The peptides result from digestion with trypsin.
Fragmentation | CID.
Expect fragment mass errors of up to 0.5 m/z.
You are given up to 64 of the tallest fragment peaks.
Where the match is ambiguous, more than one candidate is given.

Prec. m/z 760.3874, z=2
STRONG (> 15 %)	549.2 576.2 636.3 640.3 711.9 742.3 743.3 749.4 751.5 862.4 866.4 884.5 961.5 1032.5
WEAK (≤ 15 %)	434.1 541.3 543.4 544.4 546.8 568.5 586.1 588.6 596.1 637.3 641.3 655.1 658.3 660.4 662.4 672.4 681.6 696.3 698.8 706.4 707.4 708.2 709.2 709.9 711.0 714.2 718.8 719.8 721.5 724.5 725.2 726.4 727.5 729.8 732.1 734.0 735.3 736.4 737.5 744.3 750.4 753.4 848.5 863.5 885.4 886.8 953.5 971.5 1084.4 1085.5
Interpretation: GTSGGQAVLISGSSNGK
Match probability: 0.99
Molecular formula: C61H106N20O25
Share of listed intensity explained: 42%
Bond coverage: 8 of 16
Precursor neutral mass: 1518.760 Da
Order not shown by the fragments: S3-Q6, G12-K17
Assigned peaks: b7-H2O at 541.3, y6 at 549.2, y7 at 636.3, y7 iso1 at 637.3, b8-H2O at 640.3, b8 at 658.3, y15 2+ at 681.6, y16 2+ at 732.1, y8 at 749.4, y8 iso1 at 750.4, precursor-H2O 2+ at 751.5, b9-H2O at 753.4, y9 at 862.4, y9 iso1 at 863.5, b10-H2O at 866.4, b10 at 884.5, b10 iso1 at 885.4, b11-H2O at 953.5, y10 at 961.5, b11 at 971.5, y11 at 1032.5